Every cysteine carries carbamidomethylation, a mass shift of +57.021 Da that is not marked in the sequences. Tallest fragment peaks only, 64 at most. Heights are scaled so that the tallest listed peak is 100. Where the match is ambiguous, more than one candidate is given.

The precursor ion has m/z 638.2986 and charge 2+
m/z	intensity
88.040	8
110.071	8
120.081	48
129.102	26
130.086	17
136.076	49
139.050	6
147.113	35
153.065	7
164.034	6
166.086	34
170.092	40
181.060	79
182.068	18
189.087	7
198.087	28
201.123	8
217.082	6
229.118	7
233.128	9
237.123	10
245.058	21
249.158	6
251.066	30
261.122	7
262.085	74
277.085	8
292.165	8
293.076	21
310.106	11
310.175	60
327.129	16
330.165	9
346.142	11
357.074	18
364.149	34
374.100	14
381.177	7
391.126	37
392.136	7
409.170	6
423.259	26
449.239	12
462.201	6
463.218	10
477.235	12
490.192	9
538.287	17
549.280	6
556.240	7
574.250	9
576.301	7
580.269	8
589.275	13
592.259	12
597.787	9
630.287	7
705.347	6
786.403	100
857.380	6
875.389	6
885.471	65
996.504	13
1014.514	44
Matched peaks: 88.040 is imm D, 120.081 is imm F, 129.102 is y1-H2O, 130.086 is y1-NH3, 136.076 is imm Y, 147.113 is y1, 189.087 is TD-CO internal, 198.087 is b2-CH4SO, 201.123 is EV-CO internal, 217.082 is TD internal, 229.118 is EV internal, 245.058 is b2-NH3, 262.085 is b2, 277.085 is M[+15.9949]E internal, 292.165 is y2-H2O, 310.175 is y2, 327.129 is b3-CH4SO, 330.165 is TDI internal, 346.142 is FTD-H2O internal, 364.149 is FTD internal, 374.100 is b3-NH3, 391.126 is b3, 423.259 is y3, 462.201 is a4, 463.218 is VFTD internal, 477.235 is EVFT internal, 490.192 is b4, 538.287 is y4, 786.403 is y6, 885.471 is y7, 996.504 is y8-H2O, 1014.514 is y8
Rank 1: NM[+15.9949]EVFTDIYK
Confidence: 99%
Not ruled out: nothing close
Chemical formula: C57H86N12O19S
Calculated monoisotopic mass: 1274.5853 Da
Bond coverage: 7 of 9
Source protein: Carboxy-processing protease (PBR_0012, D8DXI2)
Protein positions: 32-41
Organism: Segatella baroniae
Order not shown by the fragments: N1-M2, F5-T6

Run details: Material from Segatella baroniae B14 was analysed. Experimental condition: strain: B14; material: cells; medium: M2-B. The digesting enzyme was trypsin. The mass spectrometer used was Q Exactive HF, with HCD as the fragmentation method.